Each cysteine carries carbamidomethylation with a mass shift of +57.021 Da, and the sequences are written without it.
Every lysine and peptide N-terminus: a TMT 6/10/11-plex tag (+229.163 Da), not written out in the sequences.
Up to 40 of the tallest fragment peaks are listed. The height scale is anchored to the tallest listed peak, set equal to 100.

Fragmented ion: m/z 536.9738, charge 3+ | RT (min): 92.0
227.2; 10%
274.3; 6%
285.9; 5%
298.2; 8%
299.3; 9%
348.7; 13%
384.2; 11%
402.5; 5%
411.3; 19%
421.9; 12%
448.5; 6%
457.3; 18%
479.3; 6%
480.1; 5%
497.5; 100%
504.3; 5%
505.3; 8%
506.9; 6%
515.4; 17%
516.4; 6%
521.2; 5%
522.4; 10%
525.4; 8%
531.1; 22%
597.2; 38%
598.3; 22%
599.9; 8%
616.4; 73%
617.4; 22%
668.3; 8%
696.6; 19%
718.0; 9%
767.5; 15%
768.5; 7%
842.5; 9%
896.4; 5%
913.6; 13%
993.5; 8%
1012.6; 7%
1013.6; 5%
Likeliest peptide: ATLTPEAVWHVR [confident]
Modified residues: only the fixed ones | Formula: C71[13C]4H118N19[15N]O19 | Bond coverage: 10 of 11 | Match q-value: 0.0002 | Protein match: Uncharacterized protein (PAPYR_10268, A0ABQ8U6G0) | Protein positions: 222-233 | Protein's organism: Paratrimastix pyriformis | Neutral mass: 1607.900 Da
Fragment matches:
274.3	y2
299.3	y4^2
348.7	y5^2
384.2	y6^2 or b2-H2O
402.5	b2
411.3	y3
421.9	b6^2
457.3	b7^2
497.5	y8^2
506.9	b8^2
515.4	b3
516.4	b3 isotope
531.1	precursor-H2O^3
597.2	y4
599.9	b9^2
616.4	b4
617.4	b4 isotope
668.3	b10^2
696.6	y5
718.0	b11^2
767.5	y6
768.5	y6 isotope
842.5	b6
896.4	y7
913.6	b7
993.5	y8
1012.6	b8
1013.6	b8 isotope

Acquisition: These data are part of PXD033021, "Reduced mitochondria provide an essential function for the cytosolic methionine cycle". The sample originates from Paratrimastix pyriformis. The enzyme used for digestion was trypsin. Run on Orbitrap Fusion, fragmented with CID. Expect fragment mass errors of up to 0.5 m/z.